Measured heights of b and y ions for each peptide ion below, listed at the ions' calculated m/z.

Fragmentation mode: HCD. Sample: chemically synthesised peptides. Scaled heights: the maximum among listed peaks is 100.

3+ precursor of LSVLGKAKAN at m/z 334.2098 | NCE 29
133.0608;18 (y1)
201.1234;11 (b2)
294.6768;22 (y6^2)
332.1928;29 (y3)
351.2189;69 (y7^2)
403.2299;49 (y4)
444.2691;26 (y9^2)
531.3250;13 (y5)
588.3464;100 (y6)
701.4304;71 (y7)

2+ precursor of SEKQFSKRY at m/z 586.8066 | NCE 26
217.0819;7 (b2)
338.1823;8 (y2)
345.1768;9 (b3)
414.7218;4 (y6^2)
466.2773;3 (y3)
473.2354;16 (b4)
478.7693;100 (y7^2)
496.2696;24 (b8^2)
543.2905;6 (y8^2)
553.3093;22 (y4)
620.3038;7 (b5)
700.3777;41 (y5)
707.3359;2 (b6)
828.4363;58 (y6)
835.4308;5 (b7)
956.5312;12 (y7)

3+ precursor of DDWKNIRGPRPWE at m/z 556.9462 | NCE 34
148.0604;18 (y1)
231.0612;17 (b2)
294.1505;1 (y4^2)
334.1397;3 (y2)
342.6768;1 (y5^2)
371.1876;1 (y6^2)
417.1405;2 (b3)
431.1925;7 (y3)
449.2381;7 (y7^2)
464.7354;3 (b7^2)
493.2462;4 (b8^2)
505.7802;13 (y8^2)
562.8016;79 (y9^2)
587.2936;1 (y4)
619.8231;2 (b10^2)
626.8491;100 (y10^2)
659.2784;1 (b5)
668.3495;1 (b11^2)
684.3464;2 (y5)
719.8887;52 (y11^2)
741.3679;7 (y6)
761.3891;1 (b12^2)
777.4022;6 (y12^2)

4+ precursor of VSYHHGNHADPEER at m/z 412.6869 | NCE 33
175.1190;14 (y1)
187.1077;2 (b2)
265.6321;10 (y4^2)
285.1315;1 (y7^3)
304.1616;30 (y2)
323.1456;1 (y5^2)
323.1458;1 (y8^3)
373.4969;1 (b10^3)
387.8392;1 (y10^3)
427.1936;5 (y7^2)
433.2041;6 (y3)
433.5255;9 (y11^3)
484.2150;1 (y8^2)
487.8800;2 (y12^3)
512.7258;6 (y9^2)
516.8907;5 (y13^3)
530.2569;100 (y4)
559.7418;2 (b10^2)
581.2552;19 (y10^2)
645.2839;12 (y5)
649.7847;4 (y11^2)
681.3104;1 (b6)
716.3210;10 (y6)
795.3533;1 (b7)
853.3799;2 (y7)
967.4228;1 (y8)
1024.4442;3 (y9)
1161.5032;1 (y10)